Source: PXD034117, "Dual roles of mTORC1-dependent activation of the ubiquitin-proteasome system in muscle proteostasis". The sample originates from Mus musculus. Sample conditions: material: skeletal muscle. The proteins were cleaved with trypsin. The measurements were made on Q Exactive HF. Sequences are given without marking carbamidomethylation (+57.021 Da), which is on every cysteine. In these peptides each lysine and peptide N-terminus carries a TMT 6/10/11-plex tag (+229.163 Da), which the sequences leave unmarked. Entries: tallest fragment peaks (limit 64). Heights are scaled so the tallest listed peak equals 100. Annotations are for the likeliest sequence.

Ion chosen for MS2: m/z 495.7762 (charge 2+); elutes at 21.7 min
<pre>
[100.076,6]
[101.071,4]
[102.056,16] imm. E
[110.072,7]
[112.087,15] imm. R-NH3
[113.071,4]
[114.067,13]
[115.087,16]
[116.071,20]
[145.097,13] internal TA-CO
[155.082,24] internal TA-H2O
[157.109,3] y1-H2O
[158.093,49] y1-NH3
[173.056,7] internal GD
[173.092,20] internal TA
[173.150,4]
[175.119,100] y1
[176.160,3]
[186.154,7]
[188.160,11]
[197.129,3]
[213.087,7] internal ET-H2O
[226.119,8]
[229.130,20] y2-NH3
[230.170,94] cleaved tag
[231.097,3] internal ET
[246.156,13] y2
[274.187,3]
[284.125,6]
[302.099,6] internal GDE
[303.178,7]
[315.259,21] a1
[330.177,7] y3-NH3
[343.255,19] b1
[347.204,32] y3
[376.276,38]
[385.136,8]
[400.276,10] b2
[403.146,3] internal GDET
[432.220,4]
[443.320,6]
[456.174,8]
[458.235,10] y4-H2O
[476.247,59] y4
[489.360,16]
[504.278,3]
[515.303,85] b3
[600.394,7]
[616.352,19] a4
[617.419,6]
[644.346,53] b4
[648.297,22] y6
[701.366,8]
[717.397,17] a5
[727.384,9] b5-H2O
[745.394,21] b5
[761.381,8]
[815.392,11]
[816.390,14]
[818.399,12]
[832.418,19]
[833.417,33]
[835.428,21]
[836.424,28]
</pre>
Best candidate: IGDETAR
Certainty: 0.99
PTMs: only the fixed ones
Molecular formula: C38[13C]4H72N11[15N]O15
Error: +3.4 ppm
Bond coverage: 6 of 6
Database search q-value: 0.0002
From protein: Transmembrane protein 11, mitochondrial (Tmem11, Q8BK08)
Location: 65-71
Precursor neutral mass: 989.538 Da
Residues the ladder does not order: none